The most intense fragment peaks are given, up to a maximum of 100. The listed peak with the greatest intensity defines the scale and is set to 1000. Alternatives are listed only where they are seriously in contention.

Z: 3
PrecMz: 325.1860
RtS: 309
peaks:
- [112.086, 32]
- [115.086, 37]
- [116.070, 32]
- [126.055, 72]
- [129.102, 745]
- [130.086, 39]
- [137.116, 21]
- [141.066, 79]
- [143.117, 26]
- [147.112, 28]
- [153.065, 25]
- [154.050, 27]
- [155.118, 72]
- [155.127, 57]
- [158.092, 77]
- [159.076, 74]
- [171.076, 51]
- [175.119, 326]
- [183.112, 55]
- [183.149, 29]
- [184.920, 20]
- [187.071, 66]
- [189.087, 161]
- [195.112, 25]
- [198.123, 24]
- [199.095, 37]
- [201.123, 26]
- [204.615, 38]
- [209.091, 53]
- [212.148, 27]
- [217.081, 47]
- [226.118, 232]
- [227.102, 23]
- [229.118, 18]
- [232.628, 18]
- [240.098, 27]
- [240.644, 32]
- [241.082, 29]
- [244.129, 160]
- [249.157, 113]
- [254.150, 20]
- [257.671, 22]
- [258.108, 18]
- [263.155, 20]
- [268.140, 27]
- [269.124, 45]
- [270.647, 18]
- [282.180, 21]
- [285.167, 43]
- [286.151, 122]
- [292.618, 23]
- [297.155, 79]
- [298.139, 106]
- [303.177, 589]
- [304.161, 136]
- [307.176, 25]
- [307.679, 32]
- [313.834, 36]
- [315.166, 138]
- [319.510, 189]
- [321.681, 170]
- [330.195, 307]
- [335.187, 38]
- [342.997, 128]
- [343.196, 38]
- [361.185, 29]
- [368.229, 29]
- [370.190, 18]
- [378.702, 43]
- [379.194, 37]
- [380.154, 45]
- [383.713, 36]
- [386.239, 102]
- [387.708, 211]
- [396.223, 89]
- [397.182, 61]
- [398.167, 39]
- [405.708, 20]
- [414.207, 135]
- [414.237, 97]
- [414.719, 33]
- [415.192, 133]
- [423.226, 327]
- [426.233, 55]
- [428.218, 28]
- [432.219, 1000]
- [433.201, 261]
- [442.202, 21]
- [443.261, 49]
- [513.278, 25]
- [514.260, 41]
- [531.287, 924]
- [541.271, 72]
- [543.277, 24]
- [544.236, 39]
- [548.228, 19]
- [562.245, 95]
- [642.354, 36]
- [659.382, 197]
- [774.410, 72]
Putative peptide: KADKVEQR
Confidence in the match: 99%
Chemical formula: C40H72N14O14
Calculated mass: 972.5352 Da
Intensity explained: 61%
Cleavages seen: 7 of 7
Source protein: T-complex protein 1 subunit eta (CCT7, Q99832)
Residues: 145-152
Organism: Homo sapiens
Measured neutral mass: 972.536 Da
Stretches of unproven order: none
Labelled peaks: 112.086 [imm(R-NH3)], 158.092 [y1-NH3], 159.076 [AD-CO internal], 175.119 [y1], 183.112 [b2-NH3], 187.071 [AD internal], 201.123 [VE-CO internal], 229.118 [VE internal], 240.098 [EQ-H2O internal], 244.129 [DK internal], 258.108 [EQ internal], 263.155 [b5-NH3^2+], 285.167 [y2-H2O], 286.151 [y2-NH3], 297.155 [b3-H2O], 298.139 [b3-NH3], 303.177 [y2], 315.166 [b3], 319.510 [prec-NH3^3+], 321.681 [y5-NH3^2+], 330.195 [y5^2+], 343.196 [DKV internal], 378.702 [y6-H2O^2+], 379.194 [y6-NH3^2+], 387.708 [y6^2+], 414.207 [y3-H2O], 414.237 [ADKV internal], 415.192 [y3-NH3], 423.226 [y7^2+], 426.233 [b4-NH3], 432.219 [y3], 443.261 [b4], 513.278 [y4-H2O], 514.260 [y4-NH3], 531.287 [y4], 642.354 [y5-NH3], 659.382 [y5], 774.410 [y6]

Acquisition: Sample: Homo sapiens. Recorded for this sample: clinical group: histologically normal; time: adult; material: B cells; extract: SDS-PAGE gel protein fractionation; method: gel fractionation, LTQ Orbitrap Elite; fraction: 12. Proteins were cut into peptides with trypsin. MS/MS fragmentation: HCD.